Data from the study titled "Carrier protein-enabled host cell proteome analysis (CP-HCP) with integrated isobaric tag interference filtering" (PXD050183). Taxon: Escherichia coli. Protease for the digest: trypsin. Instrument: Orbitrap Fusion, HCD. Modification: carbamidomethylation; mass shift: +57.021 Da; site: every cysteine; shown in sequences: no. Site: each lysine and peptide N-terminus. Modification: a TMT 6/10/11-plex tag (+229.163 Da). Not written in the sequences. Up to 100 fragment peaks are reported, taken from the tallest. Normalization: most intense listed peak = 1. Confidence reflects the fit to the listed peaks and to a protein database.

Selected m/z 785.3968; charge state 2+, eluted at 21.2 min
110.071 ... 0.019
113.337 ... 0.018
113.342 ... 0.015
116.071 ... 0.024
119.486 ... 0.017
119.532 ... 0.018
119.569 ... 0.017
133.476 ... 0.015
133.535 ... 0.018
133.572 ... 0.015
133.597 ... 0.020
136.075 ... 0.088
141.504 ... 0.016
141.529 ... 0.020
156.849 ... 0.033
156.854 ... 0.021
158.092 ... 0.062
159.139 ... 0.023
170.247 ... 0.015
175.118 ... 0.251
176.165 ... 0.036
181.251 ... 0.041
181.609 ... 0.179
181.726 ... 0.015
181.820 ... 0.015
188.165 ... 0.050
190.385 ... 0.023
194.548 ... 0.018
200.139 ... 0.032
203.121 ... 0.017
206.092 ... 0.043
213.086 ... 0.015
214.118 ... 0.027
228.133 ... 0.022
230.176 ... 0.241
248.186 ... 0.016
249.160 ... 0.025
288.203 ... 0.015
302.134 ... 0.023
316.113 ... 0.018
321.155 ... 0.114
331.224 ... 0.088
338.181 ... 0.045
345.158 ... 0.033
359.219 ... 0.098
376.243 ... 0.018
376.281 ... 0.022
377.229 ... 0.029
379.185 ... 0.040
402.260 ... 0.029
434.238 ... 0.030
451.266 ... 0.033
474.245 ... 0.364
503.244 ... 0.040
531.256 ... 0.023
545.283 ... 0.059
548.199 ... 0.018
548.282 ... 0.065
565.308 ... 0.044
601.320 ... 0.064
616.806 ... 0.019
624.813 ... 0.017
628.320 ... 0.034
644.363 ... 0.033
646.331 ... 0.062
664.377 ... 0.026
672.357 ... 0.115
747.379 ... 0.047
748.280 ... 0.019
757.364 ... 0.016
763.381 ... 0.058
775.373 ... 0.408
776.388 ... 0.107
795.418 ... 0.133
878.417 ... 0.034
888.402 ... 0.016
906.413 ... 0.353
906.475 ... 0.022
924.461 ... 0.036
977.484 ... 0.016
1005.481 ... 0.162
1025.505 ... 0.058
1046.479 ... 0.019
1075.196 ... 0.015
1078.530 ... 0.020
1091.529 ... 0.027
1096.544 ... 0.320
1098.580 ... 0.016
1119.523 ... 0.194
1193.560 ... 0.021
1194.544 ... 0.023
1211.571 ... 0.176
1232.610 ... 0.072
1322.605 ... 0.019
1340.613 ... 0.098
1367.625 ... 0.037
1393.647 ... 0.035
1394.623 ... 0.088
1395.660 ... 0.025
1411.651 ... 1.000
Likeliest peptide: EDATEMVNLYR (confidence 99%)
Elemental formula: C64[13C]4H109N16[15N]O23S
Monoisotopic mass: 1568.7707 Da
Precursor error: +5.3 ppm
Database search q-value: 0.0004
From protein: 2-oxoglutarate dehydrogenase E1 component (sucA, P0AFG5)
Position in protein: 500-510
Organism: Escherichia coli
Precursor neutral mass: 1568.779 Da
Peptide ends: one end was not made by the enzyme
Ions assigned:
b5	775.373
b2	474.245
b6	906.413
y9	1096.544
y1	175.118
b8	1119.523
y10	1211.571
b7	1005.481
y6	795.418
y2-NH3	321.155
precursor-H2O++	776.388
b1	359.219
a1	331.224
immonium Y	136.075
b9	1232.610
y4-NH3	548.282
b4	646.331
y1-NH3	158.092
b3	545.283
y8	1025.505
y2	338.181
y4	565.308
y7	924.461
a6	878.417
b4-H2O	628.320
int(MVN)	345.158
y3	451.266
int(NL-CO)	200.139
y3-NH3	434.238
a8	1091.529
int(VN)	214.118
y5	664.377
b10	1395.660
int(ATE)	302.134
y10-NH3	1194.544
int(NL)	228.133
y10-H2O	1193.560
y9-H2O	1078.530
b6-H2O	888.402
a7	977.484
b5-H2O	757.364